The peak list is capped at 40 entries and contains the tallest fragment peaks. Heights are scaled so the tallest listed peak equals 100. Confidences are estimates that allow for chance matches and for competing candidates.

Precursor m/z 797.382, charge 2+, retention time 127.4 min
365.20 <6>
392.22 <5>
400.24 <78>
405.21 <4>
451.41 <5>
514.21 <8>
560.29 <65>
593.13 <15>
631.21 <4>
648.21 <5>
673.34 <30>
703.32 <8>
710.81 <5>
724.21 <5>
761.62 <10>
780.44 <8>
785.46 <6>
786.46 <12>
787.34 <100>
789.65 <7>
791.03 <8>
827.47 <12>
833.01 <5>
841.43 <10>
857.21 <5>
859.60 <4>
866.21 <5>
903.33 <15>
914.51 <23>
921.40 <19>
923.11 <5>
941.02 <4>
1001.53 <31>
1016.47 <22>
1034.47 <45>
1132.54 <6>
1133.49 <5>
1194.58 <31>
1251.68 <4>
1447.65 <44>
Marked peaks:
  400.24 y4
  560.29 y5 +C(cam)
  673.34 y6 +I
  786.46 y7 +L
  914.51 y8 +Q
  1001.53 y9 +S
  1132.54 y10 +M
  703.32 y12++ +C(cam)L
  593.13 b5
  921.40 b8 +SQL
  1034.47 b9 +I
  1194.58 b10 +C(cam)
  1251.68 b11 +G
  1447.65 b13 +PV
  903.33 b8-H2O
  1016.47 b9-H2O
  1133.49 y10 13C
Top hit: MGC(cam)LMSQLIC(cam)GPVK (confidence 0.99)
Modifications: carbamidomethylation on C3 and carbamidomethylation on C10
Formula: C66H116N18O19S4
Calculated mass: 1592.7547 Da
Share of listed intensity explained: 66%
Cleavages seen: 10 of 13
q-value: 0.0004
From protein: D-3-phosphoglycerate dehydrogenase (dsmv_3382, S7TC93)
Protein positions: 334-347
Order not fixed by the main ion series: M1-G2, C3-L4, P12-V13

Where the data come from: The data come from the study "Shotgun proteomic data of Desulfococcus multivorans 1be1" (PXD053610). Derived from Desulfococcus multivorans DSM 2059. Recorded for this sample: strain: 1be1 (DSM 2059); material: cells; extract: whole-cell lysate, tryptic digest (soluble proteins, shotgun). Cleavage enzyme: trypsin. Spectra from Bruker Daltonics amaZon series. Fragment masses are of low resolution, good to about 0.5 m/z.